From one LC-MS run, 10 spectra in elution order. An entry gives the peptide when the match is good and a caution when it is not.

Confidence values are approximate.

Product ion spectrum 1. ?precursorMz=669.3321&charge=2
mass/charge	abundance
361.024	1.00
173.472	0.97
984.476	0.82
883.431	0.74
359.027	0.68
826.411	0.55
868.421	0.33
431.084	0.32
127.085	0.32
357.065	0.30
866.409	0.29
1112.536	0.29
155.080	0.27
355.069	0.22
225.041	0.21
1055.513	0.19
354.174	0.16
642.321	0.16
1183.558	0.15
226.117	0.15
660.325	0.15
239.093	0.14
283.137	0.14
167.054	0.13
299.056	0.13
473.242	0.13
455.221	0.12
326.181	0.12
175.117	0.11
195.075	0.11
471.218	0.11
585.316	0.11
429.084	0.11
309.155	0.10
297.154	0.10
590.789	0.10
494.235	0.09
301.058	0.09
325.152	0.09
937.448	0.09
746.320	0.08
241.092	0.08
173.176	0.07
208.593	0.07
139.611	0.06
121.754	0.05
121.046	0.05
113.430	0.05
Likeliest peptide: GPAGATGPSGPQGQR
P(correct): 99%
Bond coverage: 8 of 14
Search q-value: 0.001
Termini: one end was not made by the enzyme
Fragment matches: 127.085 a2, 155.080 b2, 175.117 y1, 226.117 b3, 283.137 b4, 297.154 internal-PAGA, 326.181 a5, 354.174 b5, 455.221 b6, 494.235 b7-H2O, 642.321 y6, 660.325 precursor-H2O^2, 826.411 y8, 866.409 y9-NH3, 883.431 y9, 984.476 y10, 1055.513 y11, 1112.536 y12

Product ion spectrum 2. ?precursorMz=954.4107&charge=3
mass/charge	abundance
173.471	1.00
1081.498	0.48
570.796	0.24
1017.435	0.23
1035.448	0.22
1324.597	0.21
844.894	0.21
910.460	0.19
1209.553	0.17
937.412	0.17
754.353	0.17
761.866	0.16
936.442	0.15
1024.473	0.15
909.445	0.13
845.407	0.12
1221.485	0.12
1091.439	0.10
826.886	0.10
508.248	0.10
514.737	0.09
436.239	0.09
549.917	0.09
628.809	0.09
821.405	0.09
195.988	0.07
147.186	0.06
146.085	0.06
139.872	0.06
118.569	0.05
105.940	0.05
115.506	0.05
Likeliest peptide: STDESKDAEGAEGTSADGAGDSGTLDSTTK picked at isotope +1
P(correct): 60%
Other contenders: something else - 40%
Fragment matches: 436.239 y4, 909.445 y9, 1024.473 y10, 1081.498 y11, 1091.439 b11, 1209.553 y13, 1324.597 y14

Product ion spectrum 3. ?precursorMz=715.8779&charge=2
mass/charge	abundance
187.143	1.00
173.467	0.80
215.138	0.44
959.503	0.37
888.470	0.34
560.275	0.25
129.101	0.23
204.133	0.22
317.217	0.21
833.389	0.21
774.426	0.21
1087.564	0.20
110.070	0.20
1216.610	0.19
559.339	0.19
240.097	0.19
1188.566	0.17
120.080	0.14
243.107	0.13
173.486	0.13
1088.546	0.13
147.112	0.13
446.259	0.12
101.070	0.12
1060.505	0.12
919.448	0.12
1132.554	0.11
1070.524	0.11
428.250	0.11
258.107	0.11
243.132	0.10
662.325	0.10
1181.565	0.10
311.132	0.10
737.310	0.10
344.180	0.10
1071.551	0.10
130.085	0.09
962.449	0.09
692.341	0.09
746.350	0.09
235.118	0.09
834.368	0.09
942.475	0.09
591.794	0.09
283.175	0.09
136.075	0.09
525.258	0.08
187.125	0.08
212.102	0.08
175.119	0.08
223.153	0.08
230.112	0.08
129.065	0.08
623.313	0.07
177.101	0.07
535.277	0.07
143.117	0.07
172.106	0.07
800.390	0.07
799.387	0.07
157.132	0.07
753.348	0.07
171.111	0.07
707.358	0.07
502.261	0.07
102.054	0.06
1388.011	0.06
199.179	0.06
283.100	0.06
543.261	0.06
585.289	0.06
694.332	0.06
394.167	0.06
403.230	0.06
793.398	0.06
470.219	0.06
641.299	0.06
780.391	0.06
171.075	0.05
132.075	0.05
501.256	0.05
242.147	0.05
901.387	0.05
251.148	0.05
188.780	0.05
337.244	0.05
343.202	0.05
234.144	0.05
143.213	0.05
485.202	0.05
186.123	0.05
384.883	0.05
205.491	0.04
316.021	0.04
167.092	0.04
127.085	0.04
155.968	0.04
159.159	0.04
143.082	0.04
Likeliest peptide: TLEQANSQLE[Carbamidomethyl]LK
P(correct): 30%
Other contenders: TLEQANSQLELK[Carbamidomethyl] - 5%; something else - 65%
Too few site-determining ions to place the modification firmly.
Fragment matches under the best match: 101.070 imm Q, 102.054 imm E, 129.101 y1-H2O, 130.085 y1-NH3, 147.112 y1, 187.143 a2, 215.138 b2, 344.180 b3, 428.250 y3-H2O, 446.259 y3, 525.258 b5-H2O, 535.277 y9-H2O^2, 559.339 y4, 707.358 precursor-NH3^2, 774.426 y6, 888.470 y7, 942.475 y8-NH3, 959.503 y8, 1070.524 y9-NH3, 1087.564 y9, 1216.610 y10

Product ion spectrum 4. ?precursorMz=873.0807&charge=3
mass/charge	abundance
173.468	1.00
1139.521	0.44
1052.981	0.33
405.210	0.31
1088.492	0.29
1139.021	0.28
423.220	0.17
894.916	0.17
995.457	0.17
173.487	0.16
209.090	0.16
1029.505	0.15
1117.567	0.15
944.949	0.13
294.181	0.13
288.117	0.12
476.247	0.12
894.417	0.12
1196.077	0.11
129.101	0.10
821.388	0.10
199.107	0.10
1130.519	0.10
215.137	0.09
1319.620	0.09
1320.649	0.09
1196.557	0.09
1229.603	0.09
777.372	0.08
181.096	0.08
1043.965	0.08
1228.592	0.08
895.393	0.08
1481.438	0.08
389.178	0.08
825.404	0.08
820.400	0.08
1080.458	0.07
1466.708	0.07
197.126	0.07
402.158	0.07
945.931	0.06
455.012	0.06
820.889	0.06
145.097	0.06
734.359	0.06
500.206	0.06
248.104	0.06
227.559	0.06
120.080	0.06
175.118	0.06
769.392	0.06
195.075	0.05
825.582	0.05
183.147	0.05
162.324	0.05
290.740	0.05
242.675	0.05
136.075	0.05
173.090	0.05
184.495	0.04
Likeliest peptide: EPITADTTFSSFSDDKPTSEQGKK picked at isotope +1
P(correct): 90%
Bond coverage: 11 of 23
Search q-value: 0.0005
Fragment matches: 120.080 imm F, 129.101 y1-H2O, 199.107 a2, 209.090 b2-H2O, 288.117 internal-TAD, 402.158 internal-SEQG, 423.220 b4-H2O, 777.372 y14^2, 820.889 y15^2, 821.388 y15^2 iso1, 894.417 y16^2, 894.916 y16^2 iso1, 944.949 y17^2, 995.457 y18^2, 1043.965 y19-H2O^2, 1052.981 y19^2, 1088.492 y20^2, 1117.567 y10, 1130.519 y21-NH3^2, 1139.021 y21^2, 1139.521 y21^2 iso1, 1319.620 y12, 1466.708 y13

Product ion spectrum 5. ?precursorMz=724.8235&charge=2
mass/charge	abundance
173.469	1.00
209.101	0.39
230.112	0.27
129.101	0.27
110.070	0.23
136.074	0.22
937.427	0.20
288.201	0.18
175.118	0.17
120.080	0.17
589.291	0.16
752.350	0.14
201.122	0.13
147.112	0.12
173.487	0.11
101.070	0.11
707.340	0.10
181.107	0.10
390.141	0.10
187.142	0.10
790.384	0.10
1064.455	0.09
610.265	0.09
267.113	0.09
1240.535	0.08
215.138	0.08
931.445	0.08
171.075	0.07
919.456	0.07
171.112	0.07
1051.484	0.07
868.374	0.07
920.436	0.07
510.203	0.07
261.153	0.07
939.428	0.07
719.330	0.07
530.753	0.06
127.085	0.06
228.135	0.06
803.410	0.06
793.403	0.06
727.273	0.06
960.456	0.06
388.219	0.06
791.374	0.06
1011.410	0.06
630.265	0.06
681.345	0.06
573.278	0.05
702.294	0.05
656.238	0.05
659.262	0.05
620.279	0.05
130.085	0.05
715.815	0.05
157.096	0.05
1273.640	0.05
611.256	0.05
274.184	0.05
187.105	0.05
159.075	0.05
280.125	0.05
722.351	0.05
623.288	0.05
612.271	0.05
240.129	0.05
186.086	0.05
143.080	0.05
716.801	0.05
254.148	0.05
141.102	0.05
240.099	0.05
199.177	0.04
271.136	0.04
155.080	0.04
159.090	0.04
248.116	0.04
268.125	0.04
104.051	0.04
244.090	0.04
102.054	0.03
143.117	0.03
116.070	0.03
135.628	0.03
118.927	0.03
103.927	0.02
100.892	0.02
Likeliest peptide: HAWDLVAHEC[Carbamidomethyl]PN
P(correct): 99%
Bond coverage: 7 of 11
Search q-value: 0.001
Termini: one end was not made by the enzyme
Fragment matches: 102.054 imm E, 110.070 imm H, 159.090 imm W, 181.107 a2, 209.101 b2, 230.112 y2, 390.141 y3, 510.203 b4, 610.265 b10^2, 623.288 b5, 656.238 y5, 715.815 precursor-H2O^2, 722.351 b6, 727.273 y6, 793.403 b7, 939.428 y8, 1240.535 y10

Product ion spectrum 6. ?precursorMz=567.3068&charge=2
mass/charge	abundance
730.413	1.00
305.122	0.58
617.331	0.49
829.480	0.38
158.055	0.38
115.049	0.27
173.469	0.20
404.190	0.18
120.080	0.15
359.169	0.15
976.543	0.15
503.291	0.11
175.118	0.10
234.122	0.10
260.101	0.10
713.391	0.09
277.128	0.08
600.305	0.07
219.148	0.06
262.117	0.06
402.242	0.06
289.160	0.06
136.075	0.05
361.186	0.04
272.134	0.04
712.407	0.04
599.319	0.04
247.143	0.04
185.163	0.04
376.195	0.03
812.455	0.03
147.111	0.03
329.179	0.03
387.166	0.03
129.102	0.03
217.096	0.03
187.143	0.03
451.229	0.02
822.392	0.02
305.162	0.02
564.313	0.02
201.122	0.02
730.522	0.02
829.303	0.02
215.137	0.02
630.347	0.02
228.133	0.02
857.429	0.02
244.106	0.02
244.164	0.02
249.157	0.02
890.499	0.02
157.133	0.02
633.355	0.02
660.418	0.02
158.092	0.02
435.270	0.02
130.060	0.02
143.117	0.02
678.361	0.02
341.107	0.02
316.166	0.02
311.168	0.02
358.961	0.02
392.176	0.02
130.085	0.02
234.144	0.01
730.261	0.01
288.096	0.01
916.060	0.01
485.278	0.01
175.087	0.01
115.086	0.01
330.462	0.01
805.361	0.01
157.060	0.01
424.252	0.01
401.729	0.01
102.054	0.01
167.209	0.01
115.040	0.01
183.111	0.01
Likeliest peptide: [Carbamyl]-NFVINTINR
P(correct): 90%
Bond coverage: 8 of 8
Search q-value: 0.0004
Fragment matches: 120.080 imm F, 130.060 a1, 158.055 b1, 158.092 y1-NH3, 175.118 y1, 187.143 internal-TI-CO, 215.137 internal-TI, 219.148 internal-FV-CO, 228.133 internal-IN, 247.143 internal-FV, 272.134 y2-NH3, 277.128 a2, 288.096 b2-NH3, 289.160 y2, 305.122 b2, 311.168 internal-INT-H2O, 329.179 internal-INT, 376.195 a3, 387.166 b3-NH3, 402.242 y3, 404.190 b3, 485.278 y4-H2O, 503.291 y4, 599.319 y5-H2O, 600.305 y5-NH3, 617.331 y5, 712.407 y6-H2O, 713.391 y6-NH3, 730.413 y6, 812.455 y7-NH3, 829.480 y7, 976.543 y8

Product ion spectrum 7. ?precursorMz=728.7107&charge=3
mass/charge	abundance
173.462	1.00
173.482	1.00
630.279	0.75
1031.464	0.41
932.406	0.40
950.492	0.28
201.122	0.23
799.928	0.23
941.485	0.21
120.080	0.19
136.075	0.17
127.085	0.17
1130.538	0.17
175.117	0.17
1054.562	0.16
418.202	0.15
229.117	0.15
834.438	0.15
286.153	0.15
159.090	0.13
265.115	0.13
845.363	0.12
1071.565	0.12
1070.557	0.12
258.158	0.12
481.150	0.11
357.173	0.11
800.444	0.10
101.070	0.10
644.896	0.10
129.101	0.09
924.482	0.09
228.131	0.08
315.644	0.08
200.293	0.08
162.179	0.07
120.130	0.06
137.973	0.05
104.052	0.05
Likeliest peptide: EVLGSVLDQIVVSSQPN[Deamidated]GADR
P(correct): 90%
Bond coverage: 9 of 20
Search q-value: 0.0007
Fragment matches: 101.070 imm Q, 175.117 y1, 201.122 a2, 229.117 b2, 315.644 y6^2, 357.173 internal-LDQ, 418.202 y4, 630.279 y6, 845.363 y8, 932.406 y9, 941.485 b9, 1031.464 y10, 1054.562 b10, 1130.538 y11

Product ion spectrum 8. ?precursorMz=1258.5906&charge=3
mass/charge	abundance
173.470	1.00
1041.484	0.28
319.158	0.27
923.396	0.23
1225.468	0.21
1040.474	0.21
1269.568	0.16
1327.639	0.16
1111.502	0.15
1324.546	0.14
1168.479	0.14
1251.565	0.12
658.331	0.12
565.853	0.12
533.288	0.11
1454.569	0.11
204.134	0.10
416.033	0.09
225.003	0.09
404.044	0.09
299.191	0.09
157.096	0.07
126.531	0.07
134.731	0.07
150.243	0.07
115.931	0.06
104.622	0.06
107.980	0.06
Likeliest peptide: NLHC[Carbamidomethyl]SESIVAGTPLETLQGTVLEVGC[Carbamidomethyl]DGGDMTIN[Deamidated]GK
P(correct): 90%
Bond coverage: 9 of 35
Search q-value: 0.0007
Fragment matches: 157.096 internal-VG, 204.134 y2, 319.158 y3, 533.288 y5, 923.396 b8-H2O, 1040.474 b9, 1111.502 b10, 1168.479 y11, 1225.468 y12, 1251.565 b12-H2O, 1269.568 b12, 1324.546 y13

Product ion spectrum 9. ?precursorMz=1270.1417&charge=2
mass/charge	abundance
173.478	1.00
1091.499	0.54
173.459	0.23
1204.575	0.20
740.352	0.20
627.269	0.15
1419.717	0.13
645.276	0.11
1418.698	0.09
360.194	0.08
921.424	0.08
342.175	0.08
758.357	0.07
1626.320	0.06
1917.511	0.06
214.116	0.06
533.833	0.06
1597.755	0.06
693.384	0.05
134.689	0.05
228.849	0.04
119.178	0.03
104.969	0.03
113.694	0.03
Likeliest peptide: [Carbamyl]-GLQSDTLYTVTLIPVYAEGDGQR
P(correct): 40%
Other contenders: something else - 60%
Fragment matches: 214.116 b2, 342.175 b3, 360.194 y3, 627.269 b6-H2O, 645.276 b6, 740.352 b7-H2O, 758.357 b7, 921.424 b8, 1091.499 y10, 1204.575 y11, 1418.698 y13

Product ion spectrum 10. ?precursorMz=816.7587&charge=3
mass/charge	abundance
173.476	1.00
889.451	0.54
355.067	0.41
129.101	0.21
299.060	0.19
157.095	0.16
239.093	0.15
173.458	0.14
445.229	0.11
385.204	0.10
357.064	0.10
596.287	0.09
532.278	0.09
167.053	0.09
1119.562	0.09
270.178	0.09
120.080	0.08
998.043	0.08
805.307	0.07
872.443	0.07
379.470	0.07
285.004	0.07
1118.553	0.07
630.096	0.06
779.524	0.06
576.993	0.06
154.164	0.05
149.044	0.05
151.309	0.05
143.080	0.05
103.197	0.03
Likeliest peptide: [Carbamyl]-LLDFGSLSNLQVTQPPVGMNFK
P(correct): 40%
Other contenders: something else - 60%
Fragment matches: 120.080 imm F, 129.101 a1, 157.095 b1, 270.178 b2, 385.204 b3, 445.229 y8^2, 889.451 y8, 1118.553 y10, 1119.562 y10 iso1

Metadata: This one is from Labeo rohita. Conditions of this sample: material: intestine tissue; treatment: vehicle (PBS injection); time: 48 hours post infection. The digest was prepared with trypsin. Acquisition details: instrument Orbitrap Fusion, fragmentation HCD.